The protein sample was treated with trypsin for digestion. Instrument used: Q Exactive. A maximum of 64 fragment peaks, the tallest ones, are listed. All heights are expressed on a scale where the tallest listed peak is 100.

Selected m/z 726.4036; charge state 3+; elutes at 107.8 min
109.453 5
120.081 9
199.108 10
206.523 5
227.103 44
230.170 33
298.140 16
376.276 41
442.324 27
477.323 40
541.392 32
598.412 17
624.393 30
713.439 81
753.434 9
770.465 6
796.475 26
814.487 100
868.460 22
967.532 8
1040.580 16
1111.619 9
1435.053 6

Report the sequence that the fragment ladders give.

A precursor at m/z 726.4036 with charge 3+ means a neutral mass of 2176.189 Da.

y-ion ladder, read starting at the C-terminus, from H2O plus a proton (19.018):
y1 376.276: +357.258 = K(+229.16)
y2 477.323: +101.047 = T
y3 624.393: +147.070 = F
y4 753.434: +129.041 = E
y5 868.460: +115.026 = D
y6 967.532: +99.072 = V
Delta mass, final y ion to intact peptide (MH+): 1209.66 = an unread stretch

b ladder as read from the N-terminus, with a proton (1.007) as the base:
b2 442.324: +441.317 = a gap, perhaps L/I + V, after taking off the terminal +229.16
b3 541.392: +99.068 = V
b4 598.412: +57.020 = G
b5 713.439: +115.027 = D
b6 814.487: +101.048 = T
b8 1040.580: +226.093 = a gap, perhaps E + P
b9 1111.619: +71.039 = A

Given the precursor mass, the b ion at 1111.619 and the y ion at 967.532 break bonds that are 99.05 apart: V

Result: [441.317 Da]VGDT[226.093 Da]AVVDEFTK[+229.1629], incomplete where a mass is shown.

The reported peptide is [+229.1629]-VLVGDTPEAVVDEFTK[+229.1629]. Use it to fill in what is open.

[+229.1629]-VL accounts for the 441.317 gap (calc. 441.315).
PE accounts for the 226.093 gap (calc. 226.095).
Peptide mass: 2176.203 Da (calculated).

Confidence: 0.99
Fragment annotation: 814.487 b(6); 713.439 b(5); 227.103 internal PE; 376.276 y(1); 477.323 y(2); 230.170 whole tag; 541.392 b(3); 624.393 y(3); 442.324 b(2); 796.475 b(6)-H2O; 868.460 y(5); 598.412 b(4); 1040.580 b(8); 298.140 internal PEA; 199.108 internal TP; 753.434 y(4); 120.081 Imm-F; 1111.619 b(9); 967.532 y(6)